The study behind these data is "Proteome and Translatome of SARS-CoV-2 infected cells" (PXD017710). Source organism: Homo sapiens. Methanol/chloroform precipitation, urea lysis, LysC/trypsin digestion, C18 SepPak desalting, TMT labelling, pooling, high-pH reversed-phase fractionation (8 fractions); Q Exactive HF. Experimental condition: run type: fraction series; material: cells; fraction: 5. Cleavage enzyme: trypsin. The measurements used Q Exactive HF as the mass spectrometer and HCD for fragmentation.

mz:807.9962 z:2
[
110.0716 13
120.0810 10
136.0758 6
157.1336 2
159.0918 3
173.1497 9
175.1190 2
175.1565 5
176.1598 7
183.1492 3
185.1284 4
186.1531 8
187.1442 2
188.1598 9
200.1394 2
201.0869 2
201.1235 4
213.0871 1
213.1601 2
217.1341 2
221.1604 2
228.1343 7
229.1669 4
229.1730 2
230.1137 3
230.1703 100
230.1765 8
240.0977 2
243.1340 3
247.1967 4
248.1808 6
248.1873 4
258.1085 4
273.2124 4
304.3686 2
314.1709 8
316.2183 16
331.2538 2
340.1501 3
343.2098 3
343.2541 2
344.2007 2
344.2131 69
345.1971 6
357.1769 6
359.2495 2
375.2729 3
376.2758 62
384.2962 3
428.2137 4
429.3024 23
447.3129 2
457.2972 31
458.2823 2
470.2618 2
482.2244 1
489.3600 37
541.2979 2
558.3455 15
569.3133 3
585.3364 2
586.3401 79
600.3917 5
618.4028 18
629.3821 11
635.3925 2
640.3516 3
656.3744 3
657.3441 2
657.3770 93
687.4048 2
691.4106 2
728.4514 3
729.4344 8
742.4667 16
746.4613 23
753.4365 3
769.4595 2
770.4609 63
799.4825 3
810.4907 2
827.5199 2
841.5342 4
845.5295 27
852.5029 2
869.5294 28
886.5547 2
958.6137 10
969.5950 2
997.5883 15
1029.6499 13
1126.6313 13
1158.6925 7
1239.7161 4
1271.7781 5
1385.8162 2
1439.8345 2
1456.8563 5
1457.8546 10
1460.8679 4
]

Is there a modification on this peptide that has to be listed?
Yes. Present: a TMT 6/10/11-plex tag on the N-terminus and a TMT 6/10/11-plex tag on K10.

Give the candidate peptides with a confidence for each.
{"(+229.16)-NLEAIVQEIK(+229.16)": 0.99}

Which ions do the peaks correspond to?
230.1703 intact tag
657.3770 b4
586.3401 b3
344.2131 b1
770.4609 b5
376.2758 y1
489.3600 y2
457.2972 b2
869.5294 b6
845.5295 y5
746.4613 y4
429.3024 a2
618.4028 y3
316.2183 a1
742.4667 a5
558.3455 a3
997.5883 b7
1126.6313 b8
1029.6499 y7
629.3821 a4
958.6137 y6
729.4344 y4-NH3
314.1709 int. LEA
1158.6925 y8
228.1343 int. VQ
357.1769 int. VQE
600.3917 y3-H2O
1271.7781 y9
1239.7161 b9
841.5342 a6
258.1085 int. QE
185.1284 int. AI
640.3516 b4-NH3
728.4514 y4-H2O
799.4825 parent-NH3++
243.1340 int. LE
753.4365 b5-NH3
569.3133 b3-NH3
230.1137 int. QE-CO
157.1336 int. AI-CO
359.2495 y1-NH3
827.5199 y5-H2O
852.5029 b6-NH3
969.5950 a7
213.1601 int. IV
240.0977 int. QE-H2O
470.2618 int. IVQE
200.1394 int. VQ-CO
201.0869 int. EA

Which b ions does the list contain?
b1, b2, b3, b4, b5, b6, b7, b8 and b9.

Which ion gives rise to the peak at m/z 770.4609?
Peak at m/z 770.4609, assigned b5: the first 5 residues (NLEAI), charge 1+.

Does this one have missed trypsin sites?
Count: 0.

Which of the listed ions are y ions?
y1, y2, y3, y4, y5, y6, y7, y8 and y9.